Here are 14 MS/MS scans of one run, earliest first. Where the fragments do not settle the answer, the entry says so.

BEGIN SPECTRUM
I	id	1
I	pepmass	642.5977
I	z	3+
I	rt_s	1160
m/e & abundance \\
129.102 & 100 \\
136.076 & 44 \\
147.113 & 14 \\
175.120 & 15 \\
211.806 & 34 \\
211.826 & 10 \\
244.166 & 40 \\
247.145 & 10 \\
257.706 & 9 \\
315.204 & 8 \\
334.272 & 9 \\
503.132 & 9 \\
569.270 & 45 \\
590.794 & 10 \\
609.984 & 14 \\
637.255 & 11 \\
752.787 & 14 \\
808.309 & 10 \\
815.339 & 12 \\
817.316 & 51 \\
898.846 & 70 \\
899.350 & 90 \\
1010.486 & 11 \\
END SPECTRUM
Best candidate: KYEC[+57.0215]DREEMDSSGYR selected as M+1 (prob. 90%)
Chemical formula: C77H117N23O31S2
Fragment annotation:
imm Y	136.076
y1	175.120
y5	569.270
y12(2+)	752.787
y13-H2O(2+)	808.309
y7	815.339
y13(2+)	817.316
y14(2+)	898.846
y14(2+) 13C	899.350

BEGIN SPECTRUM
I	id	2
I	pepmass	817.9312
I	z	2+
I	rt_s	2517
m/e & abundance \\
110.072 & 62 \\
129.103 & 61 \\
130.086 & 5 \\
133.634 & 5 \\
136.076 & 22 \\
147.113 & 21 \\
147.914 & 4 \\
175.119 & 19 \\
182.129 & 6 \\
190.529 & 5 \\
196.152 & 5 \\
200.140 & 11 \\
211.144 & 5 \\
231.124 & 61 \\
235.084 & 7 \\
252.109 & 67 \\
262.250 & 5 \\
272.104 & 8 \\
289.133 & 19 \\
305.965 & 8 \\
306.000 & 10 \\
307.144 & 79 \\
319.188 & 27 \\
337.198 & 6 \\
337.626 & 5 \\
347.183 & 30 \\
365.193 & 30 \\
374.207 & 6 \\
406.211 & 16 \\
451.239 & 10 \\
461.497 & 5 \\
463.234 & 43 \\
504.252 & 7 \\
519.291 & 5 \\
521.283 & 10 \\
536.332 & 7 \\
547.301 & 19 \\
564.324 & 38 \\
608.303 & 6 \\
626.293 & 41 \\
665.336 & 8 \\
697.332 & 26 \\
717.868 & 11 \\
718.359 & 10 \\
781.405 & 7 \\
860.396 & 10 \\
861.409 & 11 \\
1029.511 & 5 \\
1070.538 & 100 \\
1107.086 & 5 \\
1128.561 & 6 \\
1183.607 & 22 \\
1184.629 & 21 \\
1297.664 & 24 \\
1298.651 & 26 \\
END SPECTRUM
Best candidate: AKHNLPIYAYGVC[+57.0215]K selected as M+1 (prob. 99%)
Chemical formula: C75H116N20O19S
Fragment annotation:
imm H	110.072
y1-H2O	129.103
y1-NH3	130.086
imm Y	136.076
y1	147.113
b2-H2O	182.129
b2	200.140
int. LP	211.144
int. HN	252.109
y2-H2O	289.133
y2	307.144
b3-H2O	319.188
b3	337.198
int. HNL	365.193
int. PIY	374.207
y3	406.211
b4	451.239
y4	463.234
a5	536.332
b5-NH3	547.301
b5	564.324
int. PIYAY	608.303
y5	626.293
y6	697.332
y12(2+)	717.868
y7	860.396
y9	1070.538
y10	1183.607
y11	1297.664

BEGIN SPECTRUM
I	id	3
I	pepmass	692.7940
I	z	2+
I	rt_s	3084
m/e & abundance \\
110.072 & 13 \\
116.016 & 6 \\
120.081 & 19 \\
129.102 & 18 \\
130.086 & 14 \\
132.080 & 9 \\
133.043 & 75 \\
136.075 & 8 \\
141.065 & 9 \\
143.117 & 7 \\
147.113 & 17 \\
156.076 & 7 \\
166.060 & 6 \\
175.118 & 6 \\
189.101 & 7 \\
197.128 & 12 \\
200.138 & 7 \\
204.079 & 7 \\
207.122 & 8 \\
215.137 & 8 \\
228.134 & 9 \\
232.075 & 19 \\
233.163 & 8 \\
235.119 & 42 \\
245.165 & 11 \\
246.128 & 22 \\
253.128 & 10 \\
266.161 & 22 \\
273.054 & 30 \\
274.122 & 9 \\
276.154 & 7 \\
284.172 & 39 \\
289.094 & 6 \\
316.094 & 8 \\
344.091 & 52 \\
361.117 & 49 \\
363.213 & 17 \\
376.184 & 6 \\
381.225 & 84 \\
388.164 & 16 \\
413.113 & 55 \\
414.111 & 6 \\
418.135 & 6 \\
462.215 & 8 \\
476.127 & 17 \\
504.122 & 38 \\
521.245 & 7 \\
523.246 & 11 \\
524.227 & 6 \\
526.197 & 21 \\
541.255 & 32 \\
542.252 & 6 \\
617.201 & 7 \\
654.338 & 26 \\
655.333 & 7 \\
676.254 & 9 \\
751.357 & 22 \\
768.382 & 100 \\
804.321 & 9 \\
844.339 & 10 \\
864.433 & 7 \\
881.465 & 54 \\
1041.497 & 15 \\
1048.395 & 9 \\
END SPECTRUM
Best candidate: C[+39.9949]EAC[+57.0215]INIC[+57.0215]PHK (prob. 75%)
Fragment annotation:
imm H	110.072
a1	116.016
y1-H2O	129.102
y1-NH3	130.086
imm C(cam)	133.043
y1	147.113
int. IN-CO	200.138
int. AC[+57.0215]-CO	204.079
int. PH-CO	207.122
int. IN	228.134
int. AC[+57.0215]	232.075
int. PH	235.119
int. C[+57.0215]I-CO	246.128
y2-H2O	266.161
b2	273.054
int. C[+57.0215]I	274.122
y2	284.172
a3	316.094
b3	344.091
int. EAC[+57.0215]	361.117
y3-H2O	363.213
y6-NH3(2+)	376.184
y3	381.225
int. C[+57.0215]IN	388.164
a4	476.127
b4	504.122
y4-H2O	523.246
y4-NH3	524.227
y4	541.255
b5	617.201
y5	654.338
y6-NH3	751.357
y6	768.382
b7	844.339
y7-NH3	864.433
y7	881.465
y8	1041.497

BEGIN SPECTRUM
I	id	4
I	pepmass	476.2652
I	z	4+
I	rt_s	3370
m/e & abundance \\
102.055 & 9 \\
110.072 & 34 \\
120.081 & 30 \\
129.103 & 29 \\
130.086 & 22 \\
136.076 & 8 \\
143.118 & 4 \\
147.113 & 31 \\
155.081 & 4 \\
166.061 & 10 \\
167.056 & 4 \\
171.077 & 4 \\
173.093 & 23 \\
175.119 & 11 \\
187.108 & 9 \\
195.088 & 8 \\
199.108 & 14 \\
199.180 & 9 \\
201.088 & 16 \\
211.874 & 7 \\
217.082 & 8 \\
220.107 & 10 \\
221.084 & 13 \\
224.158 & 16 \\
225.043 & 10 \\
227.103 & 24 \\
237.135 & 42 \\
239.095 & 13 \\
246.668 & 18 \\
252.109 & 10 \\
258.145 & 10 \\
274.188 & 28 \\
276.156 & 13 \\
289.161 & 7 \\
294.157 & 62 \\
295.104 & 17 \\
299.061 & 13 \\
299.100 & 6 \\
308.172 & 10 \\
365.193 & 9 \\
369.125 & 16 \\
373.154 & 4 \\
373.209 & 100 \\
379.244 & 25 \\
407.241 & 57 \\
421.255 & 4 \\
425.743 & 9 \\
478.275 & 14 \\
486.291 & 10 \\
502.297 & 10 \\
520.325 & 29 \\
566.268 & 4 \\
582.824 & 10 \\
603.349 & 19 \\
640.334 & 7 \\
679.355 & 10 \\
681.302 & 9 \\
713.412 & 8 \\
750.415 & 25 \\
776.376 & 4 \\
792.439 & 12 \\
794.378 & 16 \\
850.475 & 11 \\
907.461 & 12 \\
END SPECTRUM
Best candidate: VHGIITDGGSIHNIIPEK selected as M+2 (prob. 99%)
Chemical formula: C84H138N24O26
Fragment annotation:
imm E	102.055
imm H	110.072
y1-H2O	129.103
y1-NH3	130.086
y1	147.113
y3(2+)	187.108
int. HG	195.088
int. PE-CO	199.108
int. TD	217.082
int. PE	227.103
b2	237.135
int. HN	252.109
y2-H2O	258.145
y2	276.156
b3	294.157
int. HGI	308.172
int. IHN	365.193
y3	373.209
a4	379.244
b4	407.241
int. HGII	421.255
y7(2+)	425.743
int. IHNI	478.275
y4	486.291
b5	520.325
y11(2+)	582.824
y12(2+)	640.334
y7	850.475

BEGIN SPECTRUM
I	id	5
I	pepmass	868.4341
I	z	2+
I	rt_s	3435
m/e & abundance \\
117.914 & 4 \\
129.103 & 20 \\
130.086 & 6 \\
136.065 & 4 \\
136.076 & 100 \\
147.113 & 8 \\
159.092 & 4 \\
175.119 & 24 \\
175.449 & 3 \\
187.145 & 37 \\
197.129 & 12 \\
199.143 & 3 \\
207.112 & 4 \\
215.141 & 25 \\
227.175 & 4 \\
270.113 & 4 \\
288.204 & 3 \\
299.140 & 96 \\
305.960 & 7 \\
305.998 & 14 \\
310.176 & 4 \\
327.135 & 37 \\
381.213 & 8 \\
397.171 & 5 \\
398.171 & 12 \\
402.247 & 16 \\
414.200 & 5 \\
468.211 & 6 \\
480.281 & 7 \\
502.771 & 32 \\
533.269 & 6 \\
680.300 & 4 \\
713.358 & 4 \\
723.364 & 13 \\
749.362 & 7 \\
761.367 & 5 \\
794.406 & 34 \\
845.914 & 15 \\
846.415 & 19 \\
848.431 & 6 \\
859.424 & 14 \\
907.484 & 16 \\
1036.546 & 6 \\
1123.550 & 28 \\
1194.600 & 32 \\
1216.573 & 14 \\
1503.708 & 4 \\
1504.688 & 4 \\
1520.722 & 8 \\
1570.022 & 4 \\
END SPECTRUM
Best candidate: TITWNDRVSMENIR selected as M+1 (prob. 99%)
Chemical formula: C73H119N23O24S
Fragment annotation:
imm W	159.092
y1	175.119
a2	187.145
b2-H2O	197.129
b2	215.141
y2	288.204
y3	402.247
y8(2+)	502.771
y6	749.362
y7	848.431
precursor-NH3(2+)	859.424
y10-NH3	1216.573
y12-NH3	1503.708
y12	1520.722

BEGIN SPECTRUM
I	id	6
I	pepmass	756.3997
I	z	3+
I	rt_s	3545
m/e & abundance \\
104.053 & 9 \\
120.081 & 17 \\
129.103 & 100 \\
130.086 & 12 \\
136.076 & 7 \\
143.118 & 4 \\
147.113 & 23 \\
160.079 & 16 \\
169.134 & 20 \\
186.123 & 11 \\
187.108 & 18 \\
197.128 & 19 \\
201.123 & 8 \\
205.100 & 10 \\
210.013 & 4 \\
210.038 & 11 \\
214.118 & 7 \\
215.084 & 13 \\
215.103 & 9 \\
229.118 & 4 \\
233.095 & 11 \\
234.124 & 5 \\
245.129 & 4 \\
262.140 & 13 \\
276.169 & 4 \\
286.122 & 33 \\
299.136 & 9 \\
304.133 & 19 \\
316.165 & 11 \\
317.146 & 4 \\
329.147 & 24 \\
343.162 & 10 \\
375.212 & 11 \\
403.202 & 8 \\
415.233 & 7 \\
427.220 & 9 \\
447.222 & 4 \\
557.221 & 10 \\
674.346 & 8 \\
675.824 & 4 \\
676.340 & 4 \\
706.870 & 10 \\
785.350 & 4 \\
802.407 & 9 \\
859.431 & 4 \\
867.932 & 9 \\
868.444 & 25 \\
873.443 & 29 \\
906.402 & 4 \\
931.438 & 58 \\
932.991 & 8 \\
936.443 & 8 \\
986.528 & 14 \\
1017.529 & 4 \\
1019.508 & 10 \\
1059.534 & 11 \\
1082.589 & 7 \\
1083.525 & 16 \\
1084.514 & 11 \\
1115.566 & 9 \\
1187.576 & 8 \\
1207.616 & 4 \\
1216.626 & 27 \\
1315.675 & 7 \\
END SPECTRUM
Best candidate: MTAVKPFAVN[+0.9840]FKPSNEEIDK selected as M+1 (prob. 50%); else MTAVKPFAVNFKPSNEEIDK selected as M+2 (prob. 40%)
Fragment annotation (first sequence):
imm M	104.053
imm F	120.081
y1-H2O	129.103
y1-NH3	130.086
y1	147.113
a2	205.100
b2-H2O	215.084
b2	233.095
y2	262.140
b3-H2O	286.122
int. PSN	299.136
b3	304.133
int. PFA	316.165
b4	403.202
int. PFAV	415.233
int. PSNEE	557.221
y15-H2O(2+)	859.431
y8	931.438
y18(2+)	1017.529
y9	1059.534
b11	1207.616

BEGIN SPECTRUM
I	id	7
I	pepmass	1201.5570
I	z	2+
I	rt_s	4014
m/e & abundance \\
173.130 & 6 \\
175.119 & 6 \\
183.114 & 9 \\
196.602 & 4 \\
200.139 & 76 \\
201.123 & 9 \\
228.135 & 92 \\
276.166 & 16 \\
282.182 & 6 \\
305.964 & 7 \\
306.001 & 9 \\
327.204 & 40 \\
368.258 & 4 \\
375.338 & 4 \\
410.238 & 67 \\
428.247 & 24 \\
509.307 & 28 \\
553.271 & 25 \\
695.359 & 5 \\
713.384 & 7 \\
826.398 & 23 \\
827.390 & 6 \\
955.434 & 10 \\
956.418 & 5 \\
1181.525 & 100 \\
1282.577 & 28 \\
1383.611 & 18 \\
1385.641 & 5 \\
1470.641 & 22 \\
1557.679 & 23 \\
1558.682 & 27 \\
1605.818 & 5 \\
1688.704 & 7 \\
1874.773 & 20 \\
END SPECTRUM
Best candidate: NIVTVGEMSSTTPEEC[+57.0215]INYTR selected as M+1 (prob. 99%)
Chemical formula: C99H161N27O38S2
Fragment annotation:
int. VT-CO	173.130
y1	175.119
int. VT-H2O	183.114
a2	200.139
int. VT	201.123
b2	228.135
y2	276.166
b3	327.204
b4-H2O	410.238
b4	428.247
b5-H2O	509.307
y4	553.271
b7-H2O	695.359
b7	713.384
y6	826.398
b8-NH3	827.390
y7	955.434
y9	1181.525
y10	1282.577
y11	1383.611
y12	1470.641
y13	1557.679
b15-NH3	1558.682
y14	1688.704
y16	1874.773

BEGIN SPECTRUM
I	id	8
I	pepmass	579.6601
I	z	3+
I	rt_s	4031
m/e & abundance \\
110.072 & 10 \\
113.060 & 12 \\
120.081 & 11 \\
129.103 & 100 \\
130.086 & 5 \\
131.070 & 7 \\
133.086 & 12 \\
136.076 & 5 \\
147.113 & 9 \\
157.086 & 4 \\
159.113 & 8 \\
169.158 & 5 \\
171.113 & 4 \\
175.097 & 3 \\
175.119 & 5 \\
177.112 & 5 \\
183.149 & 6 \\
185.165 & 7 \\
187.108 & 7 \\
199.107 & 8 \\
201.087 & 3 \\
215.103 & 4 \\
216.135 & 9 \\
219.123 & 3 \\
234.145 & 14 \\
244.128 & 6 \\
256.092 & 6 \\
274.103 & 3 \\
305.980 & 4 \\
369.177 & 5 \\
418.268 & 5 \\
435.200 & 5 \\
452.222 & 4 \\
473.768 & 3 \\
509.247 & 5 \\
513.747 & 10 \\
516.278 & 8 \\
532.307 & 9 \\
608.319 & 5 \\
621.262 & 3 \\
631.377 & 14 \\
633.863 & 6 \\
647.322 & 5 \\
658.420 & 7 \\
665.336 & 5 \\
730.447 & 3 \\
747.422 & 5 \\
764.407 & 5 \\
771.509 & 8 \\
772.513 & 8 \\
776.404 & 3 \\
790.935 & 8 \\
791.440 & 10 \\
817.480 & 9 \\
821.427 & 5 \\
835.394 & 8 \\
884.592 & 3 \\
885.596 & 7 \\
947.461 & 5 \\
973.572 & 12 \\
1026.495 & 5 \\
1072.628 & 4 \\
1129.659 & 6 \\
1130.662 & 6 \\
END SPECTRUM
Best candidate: [+57.0215]-VSGGLHGVGVSVVNALSK (prob. 70%)
Fragment annotation:
imm H	110.072
a1	129.103
y1-NH3	130.086
y1	147.113
int. VS-CO	159.113
int. GL	171.113
int. VS	187.108
a2	216.135
y2	234.145
b2	244.128
y4	418.268
y5	532.307
b6	608.319
y6	631.377
y13(2+)	633.863
b7-H2O	647.322
b7	665.336
y7	730.447
y16(2+)	747.422
b8	764.407
y17(2+)	790.935
y17(2+) 13C	791.440
y8	817.480
b9	821.427
y10	973.572
y11	1072.628
y12	1129.659
y12 13C	1130.662

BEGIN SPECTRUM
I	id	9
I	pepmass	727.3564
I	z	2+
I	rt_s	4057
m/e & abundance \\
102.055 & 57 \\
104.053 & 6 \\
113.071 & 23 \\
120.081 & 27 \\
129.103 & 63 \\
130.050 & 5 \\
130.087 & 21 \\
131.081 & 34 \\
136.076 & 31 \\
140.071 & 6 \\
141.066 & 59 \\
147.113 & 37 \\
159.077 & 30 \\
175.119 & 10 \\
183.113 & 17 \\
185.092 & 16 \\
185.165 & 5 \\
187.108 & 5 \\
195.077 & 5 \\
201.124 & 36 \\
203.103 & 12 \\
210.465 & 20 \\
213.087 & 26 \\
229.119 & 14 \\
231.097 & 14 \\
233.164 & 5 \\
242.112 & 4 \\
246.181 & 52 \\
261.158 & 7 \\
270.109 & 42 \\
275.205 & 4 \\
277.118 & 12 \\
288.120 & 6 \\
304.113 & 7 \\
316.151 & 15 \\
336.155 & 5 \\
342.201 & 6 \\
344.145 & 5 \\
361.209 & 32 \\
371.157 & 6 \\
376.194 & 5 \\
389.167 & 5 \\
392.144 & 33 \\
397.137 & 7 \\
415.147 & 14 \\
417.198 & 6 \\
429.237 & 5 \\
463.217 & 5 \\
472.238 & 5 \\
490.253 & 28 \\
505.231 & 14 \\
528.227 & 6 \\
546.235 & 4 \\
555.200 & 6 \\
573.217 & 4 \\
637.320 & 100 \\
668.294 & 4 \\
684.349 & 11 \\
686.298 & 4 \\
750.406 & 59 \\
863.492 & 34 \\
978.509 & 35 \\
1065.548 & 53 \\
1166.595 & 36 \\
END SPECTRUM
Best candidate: GTETSDLIFEN[+0.9840]VK (prob. 99%)
Chemical formula: C63H100N14O25
Mass error: -0.1 ppm
Fragment annotation:
imm E	102.055
imm F	120.081
y1-H2O	129.103
y1-NH3	130.087
a2	131.081
b2-H2O	141.066
y1	147.113
b2	159.077
int. DL-CO	201.124
int. TE-CO	203.103
int. TE-H2O	213.087
int. DL	229.119
int. TE	231.097
int. IF-CO	233.164
y2	246.181
int. IF	261.158
b3-H2O	270.109
int. FE	277.118
b3	288.120
int. TSD	304.113
int. SDL	316.151
int. DLI	342.201
int. EN[+0.9840]V	344.145
y3	361.209
b4-H2O	371.157
b4	389.167
int. FEN[+0.9840]	392.144
int. TSDL	417.198
int. SDLI	429.237
y4-H2O	472.238
y4	490.253
int. IFEN[+0.9840]	505.231
b6-H2O	573.217
y5	637.320
b7-H2O	686.298
y6	750.406
y7	863.492
y8	978.509
y9	1065.548
y10	1166.595

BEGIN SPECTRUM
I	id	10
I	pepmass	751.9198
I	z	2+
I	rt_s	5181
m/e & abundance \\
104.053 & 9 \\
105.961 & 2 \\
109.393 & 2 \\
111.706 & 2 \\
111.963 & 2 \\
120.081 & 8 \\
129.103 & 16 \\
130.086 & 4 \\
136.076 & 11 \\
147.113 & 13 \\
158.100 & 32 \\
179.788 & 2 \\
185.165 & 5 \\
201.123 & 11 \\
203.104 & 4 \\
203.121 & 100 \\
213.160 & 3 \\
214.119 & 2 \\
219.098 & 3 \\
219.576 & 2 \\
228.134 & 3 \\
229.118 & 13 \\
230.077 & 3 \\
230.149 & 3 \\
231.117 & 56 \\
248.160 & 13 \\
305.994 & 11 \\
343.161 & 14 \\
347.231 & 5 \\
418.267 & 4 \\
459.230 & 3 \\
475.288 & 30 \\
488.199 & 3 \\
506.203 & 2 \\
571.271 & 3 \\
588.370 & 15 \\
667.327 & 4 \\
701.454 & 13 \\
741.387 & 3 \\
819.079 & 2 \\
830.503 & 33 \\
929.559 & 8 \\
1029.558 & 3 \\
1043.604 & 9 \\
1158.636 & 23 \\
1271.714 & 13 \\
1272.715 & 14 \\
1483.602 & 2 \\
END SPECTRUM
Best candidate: MVIDNVELLGAVTK selected as M+1 (prob. 99%)
Chemical formula: C66H116N16O21S
Fragment annotation:
imm M	104.053
y1-H2O	129.103
y1-NH3	130.086
y1	147.113
int. VI-CO	185.165
int. VT	201.123
a2	203.121
int. VI	213.160
int. NV	214.119
int. GAV	228.134
int. ID	229.118
int. DN	230.077
y2-H2O	230.149
b2	231.117
y2	248.160
int. IDN	343.161
y3	347.231
y4	418.267
b4	459.230
y5	475.288
y6	588.370
y7	701.454
y8	830.503
y9	929.559
y10	1043.604
y11	1158.636
y12	1271.714
y12 13C	1272.715

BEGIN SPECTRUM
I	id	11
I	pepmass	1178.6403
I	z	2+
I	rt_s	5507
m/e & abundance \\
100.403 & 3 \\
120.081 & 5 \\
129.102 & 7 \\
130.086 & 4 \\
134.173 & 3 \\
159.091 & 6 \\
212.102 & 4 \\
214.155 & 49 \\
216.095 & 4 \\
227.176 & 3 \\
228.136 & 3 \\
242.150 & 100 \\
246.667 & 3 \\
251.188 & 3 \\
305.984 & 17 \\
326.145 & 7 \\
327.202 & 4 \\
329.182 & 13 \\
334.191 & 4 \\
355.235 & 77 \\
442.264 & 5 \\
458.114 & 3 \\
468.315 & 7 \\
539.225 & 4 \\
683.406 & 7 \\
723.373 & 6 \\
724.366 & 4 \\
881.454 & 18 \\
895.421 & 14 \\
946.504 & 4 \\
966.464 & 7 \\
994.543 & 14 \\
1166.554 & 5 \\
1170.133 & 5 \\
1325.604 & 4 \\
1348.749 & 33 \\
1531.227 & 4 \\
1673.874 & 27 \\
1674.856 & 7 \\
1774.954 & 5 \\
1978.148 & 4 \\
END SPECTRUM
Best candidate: [+57.0215]-ALIINTPNNPTGVIYSEELLK (prob. 40%)
Fragment annotation:
y1-H2O	129.102
y1-NH3	130.086
int. PN	212.102
a2	214.155
int. LI	227.176
int. IN	228.136
b2	242.150
int. PNN	326.145
int. INT	329.182
b3	355.235
int. IINT	442.264
b4	468.315
b6	683.406
y13-NH3(2+)	723.373
y7	881.454
y8	994.543
precursor-NH3(2+)	1170.133
y12	1348.749
y15	1673.874
y16	1774.954

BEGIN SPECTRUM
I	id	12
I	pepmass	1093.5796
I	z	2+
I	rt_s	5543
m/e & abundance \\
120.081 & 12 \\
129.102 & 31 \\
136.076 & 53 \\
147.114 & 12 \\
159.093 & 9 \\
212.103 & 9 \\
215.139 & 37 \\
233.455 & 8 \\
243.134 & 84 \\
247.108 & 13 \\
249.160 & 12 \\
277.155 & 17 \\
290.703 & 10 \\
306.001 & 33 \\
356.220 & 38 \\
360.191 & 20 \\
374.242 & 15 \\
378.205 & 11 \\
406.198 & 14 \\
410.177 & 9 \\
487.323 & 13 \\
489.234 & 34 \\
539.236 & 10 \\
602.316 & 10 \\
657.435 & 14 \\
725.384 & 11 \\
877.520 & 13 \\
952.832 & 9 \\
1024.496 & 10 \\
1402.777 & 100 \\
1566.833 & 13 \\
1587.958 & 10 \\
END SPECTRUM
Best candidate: LEIYTYPNVSQGYGILNLK selected as M+1 (prob. 90%)
Chemical formula: C102H157N23O30
Fragment annotation:
y1-H2O	129.102
imm Y	136.076
y1	147.114
int. PN	212.103
a2	215.139
b2	243.134
int. IY-CO	249.160
int. IY	277.155
b3	356.220
int. IYT-H2O	360.191
y3	374.242
int. IYT	378.205
int. EIY	406.198
y4	487.323
b5-H2O	602.316
y6	657.435
y8	877.520
y13	1402.777

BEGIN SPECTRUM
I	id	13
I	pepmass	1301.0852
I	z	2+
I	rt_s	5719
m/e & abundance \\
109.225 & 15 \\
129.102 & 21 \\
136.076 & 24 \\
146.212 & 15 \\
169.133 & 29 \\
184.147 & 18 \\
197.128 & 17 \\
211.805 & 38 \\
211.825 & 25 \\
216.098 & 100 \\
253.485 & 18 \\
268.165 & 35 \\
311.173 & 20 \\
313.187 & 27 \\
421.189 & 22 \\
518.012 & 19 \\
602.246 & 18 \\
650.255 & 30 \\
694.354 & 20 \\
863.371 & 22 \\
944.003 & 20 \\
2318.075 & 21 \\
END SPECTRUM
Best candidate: NTNPVAIQIESFFC[+57.0215]DNVNDC[+57.0215]NK selected as M+2 (prob. 60%)
Fragment annotation:
y1-H2O	129.102
b2	216.098
int. PVA	268.165
int. NPV	311.173
int. AIQ	313.187
y3	421.189
y5	650.255
y7	863.371

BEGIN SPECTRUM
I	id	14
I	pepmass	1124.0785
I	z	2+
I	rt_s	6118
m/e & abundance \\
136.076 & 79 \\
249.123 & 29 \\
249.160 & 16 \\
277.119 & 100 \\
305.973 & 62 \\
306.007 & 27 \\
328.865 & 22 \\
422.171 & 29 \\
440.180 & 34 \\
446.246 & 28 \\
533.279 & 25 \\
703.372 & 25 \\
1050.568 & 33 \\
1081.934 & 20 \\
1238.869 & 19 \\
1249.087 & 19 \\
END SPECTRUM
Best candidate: EFYIASGTDLVYALVASPMAK selected as M+1 (prob. 90%)
Chemical formula: C104H160N22O31S
Fragment annotation:
imm Y	136.076
a2	249.123
b2	277.119
b3-H2O	422.171
b3	440.180
y4	446.246
y5	533.279
y7	703.372
y10	1050.568

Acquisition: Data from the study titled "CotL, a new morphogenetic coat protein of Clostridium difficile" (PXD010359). Species sampled: Clostridioides difficile 630. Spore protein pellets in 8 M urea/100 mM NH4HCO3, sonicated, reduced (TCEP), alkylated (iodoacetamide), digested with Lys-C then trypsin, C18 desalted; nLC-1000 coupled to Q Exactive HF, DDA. The sample: strain: 630; material: spores; extract: total spore proteins, urea 8 M. Proteolysis was carried out with trypsin. Mass spectrometer: Q Exactive HF. Fragmentation method: HCD.